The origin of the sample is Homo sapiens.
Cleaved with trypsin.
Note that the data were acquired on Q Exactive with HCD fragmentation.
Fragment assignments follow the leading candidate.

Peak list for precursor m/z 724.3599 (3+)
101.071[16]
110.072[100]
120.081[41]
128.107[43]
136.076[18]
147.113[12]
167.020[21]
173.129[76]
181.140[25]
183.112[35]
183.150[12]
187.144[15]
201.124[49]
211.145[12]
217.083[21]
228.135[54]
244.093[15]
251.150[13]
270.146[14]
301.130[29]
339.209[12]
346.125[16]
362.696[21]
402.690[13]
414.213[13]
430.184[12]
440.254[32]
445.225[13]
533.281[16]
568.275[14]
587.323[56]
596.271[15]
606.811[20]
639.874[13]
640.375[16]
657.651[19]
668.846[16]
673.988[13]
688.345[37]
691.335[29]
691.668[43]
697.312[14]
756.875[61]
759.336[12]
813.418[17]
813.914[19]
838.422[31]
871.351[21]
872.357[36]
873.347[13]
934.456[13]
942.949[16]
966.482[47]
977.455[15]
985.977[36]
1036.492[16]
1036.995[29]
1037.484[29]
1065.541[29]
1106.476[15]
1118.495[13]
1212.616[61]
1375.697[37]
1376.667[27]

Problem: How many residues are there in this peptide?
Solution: A total of 18 residues.

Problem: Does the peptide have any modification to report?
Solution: Yes, it has a heavy SILAC label on R18.

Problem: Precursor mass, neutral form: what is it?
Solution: 2170.058 Da [(m/z − 1.00728) × 3].

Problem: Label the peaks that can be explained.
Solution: 101.071 [imm(Q)]; 110.072 [imm(H)]; 120.081 [imm(F)]; 136.076 [imm(Y)]; 173.129 [a_2]; 181.140 [y_1]; 183.112 [b_2-H2O]; 201.124 [b_2]; 217.083 [internal-SE]; 228.135 [internal-VQ]; 251.150 [internal-LH]; 270.146 [b_3-H2O]; 301.130 [internal-HY]; 339.209 [y_3]; 346.125 [internal-SEE]; 362.696 [y_6++]; 414.213 [internal-LHY]; 440.254 [y_4]; 533.281 [y_9++]; 587.323 [y_5]; 606.811 [y_10++]; 657.651 [y_16+++]; 688.345 [y_11++]; 691.335 [y_17+++]; 691.668 [y_17+++ 13C]; 756.875 [y_12++]; 813.418 [y_13++]; 813.914 [y_13++ 13C]; 838.422 [y_7]; 966.482 [y_8]; 977.455 [y_16-NH3++]; 985.977 [y_16++]; 1036.492 [y_17++]; 1036.995 [y_17++ 13C]; 1065.541 [y_9]; 1212.616 [y_10]; 1375.697 [y_11]

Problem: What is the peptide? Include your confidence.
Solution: VTSEELHYFVQNHFTSAR[Label:13C(6)] (prob. 0.99)